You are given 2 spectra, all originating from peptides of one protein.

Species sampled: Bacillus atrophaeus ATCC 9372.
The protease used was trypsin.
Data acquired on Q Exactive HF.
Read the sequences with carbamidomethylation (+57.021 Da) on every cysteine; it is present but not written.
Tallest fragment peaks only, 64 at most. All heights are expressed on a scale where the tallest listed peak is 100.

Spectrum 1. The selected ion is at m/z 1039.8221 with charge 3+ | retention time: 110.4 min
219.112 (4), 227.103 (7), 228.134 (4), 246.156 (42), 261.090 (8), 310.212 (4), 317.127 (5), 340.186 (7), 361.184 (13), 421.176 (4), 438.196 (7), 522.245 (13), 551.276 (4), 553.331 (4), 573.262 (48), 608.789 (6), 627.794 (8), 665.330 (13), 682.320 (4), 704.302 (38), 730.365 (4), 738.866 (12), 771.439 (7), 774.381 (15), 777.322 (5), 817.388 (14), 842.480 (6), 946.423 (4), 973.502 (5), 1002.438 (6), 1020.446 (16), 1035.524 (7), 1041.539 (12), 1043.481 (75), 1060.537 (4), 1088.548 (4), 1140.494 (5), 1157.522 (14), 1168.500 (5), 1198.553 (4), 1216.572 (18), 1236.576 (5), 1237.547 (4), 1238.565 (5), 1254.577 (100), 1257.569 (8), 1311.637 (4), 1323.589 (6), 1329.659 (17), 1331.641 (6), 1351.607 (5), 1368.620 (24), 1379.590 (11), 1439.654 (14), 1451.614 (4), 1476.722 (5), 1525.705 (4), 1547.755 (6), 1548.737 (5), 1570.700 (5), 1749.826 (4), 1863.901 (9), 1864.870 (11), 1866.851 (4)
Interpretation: EMVQSMAKDPVIFAMANPNPEIMPDDAR 99%
Marked peaks: {"y11": 1254.58, "y9": 1043.48, "y5": 573.26, "y2": 246.16, "y6": 704.30, "y12": 1368.62, "b11": 1216.57, "b12": 1329.66, "b9": 1020.45, "b14++": 774.38, "y7": 817.39, "y10": 1157.52, "y13": 1439.65, "b12++": 665.33, "y9++": 522.25, "y3": 361.18, "b13++": 738.87, "y11++": 627.79, "b2": 261.09, "PEI internal": 340.19, "PNPE internal": 438.20, "PE internal": 227.10, "b11++": 608.79, "b14": 1547.76, "b9-H2O": 1002.44, "y12-NH3": 1351.61, "y14": 1570.70, "y11-H2O": 1236.58, "b7": 777.32, "b13": 1476.72, "y10-NH3": 1140.49, "MAN internal": 317.13, "b16": 1749.83, "b11-H2O": 1198.55, "PNPEIM internal": 682.32, "y8": 946.42, "PVI internal": 310.21, "y11-NH3": 1237.55, "FA internal": 219.11, "b12-H2O": 1311.64, "VQ internal": 228.13}

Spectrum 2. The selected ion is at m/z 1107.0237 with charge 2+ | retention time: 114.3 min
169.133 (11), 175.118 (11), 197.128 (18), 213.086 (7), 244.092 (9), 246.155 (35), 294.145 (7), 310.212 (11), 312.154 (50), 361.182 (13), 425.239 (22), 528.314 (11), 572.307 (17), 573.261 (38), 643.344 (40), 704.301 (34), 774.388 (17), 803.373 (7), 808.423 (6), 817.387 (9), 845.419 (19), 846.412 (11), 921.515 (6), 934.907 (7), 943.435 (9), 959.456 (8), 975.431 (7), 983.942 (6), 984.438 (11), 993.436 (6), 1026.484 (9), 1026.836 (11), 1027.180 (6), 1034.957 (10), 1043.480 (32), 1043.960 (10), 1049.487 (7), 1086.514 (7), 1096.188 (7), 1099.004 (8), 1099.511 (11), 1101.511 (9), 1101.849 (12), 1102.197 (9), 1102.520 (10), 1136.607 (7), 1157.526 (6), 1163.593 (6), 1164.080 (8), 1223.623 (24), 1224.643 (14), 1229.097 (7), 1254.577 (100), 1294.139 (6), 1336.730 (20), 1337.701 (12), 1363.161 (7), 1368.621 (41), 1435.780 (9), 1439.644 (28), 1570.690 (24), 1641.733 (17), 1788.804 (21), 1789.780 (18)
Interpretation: DPVIFAMANPNPEIMPDDAR 99%
Marked peaks: {"y11": 1254.58, "b3": 312.15, "y12": 1368.62, "b6": 643.34, "y5": 573.26, "y2": 246.16, "y6": 704.30, "y9": 1043.48, "y13": 1439.64, "y14": 1570.69, "b4": 425.24, "y16": 1788.80, "b8": 845.42, "PV internal": 197.13, "b5": 572.31, "b7": 774.39, "y15": 1641.73, "y3": 361.18, "y1": 175.12, "PVI internal": 310.21, "PV-CO internal": 169.13, "PVIFA internal": 528.31, "y7": 817.39, "b9": 959.46, "b3-H2O": 294.15, "b2": 213.09, "y10": 1157.53}

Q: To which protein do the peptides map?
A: NADP-dependent malic enzyme (Conversion of malate into pyruvate) (BATR1942_12395, A0ABN3ZC88).

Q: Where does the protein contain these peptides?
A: EMVQSMAKDPVIFAMANPNPEIMPDDAR (270-297), DPVIFAMANPNPEIMPDDAR (278-297).

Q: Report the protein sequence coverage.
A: 28 of 410 residues (7%).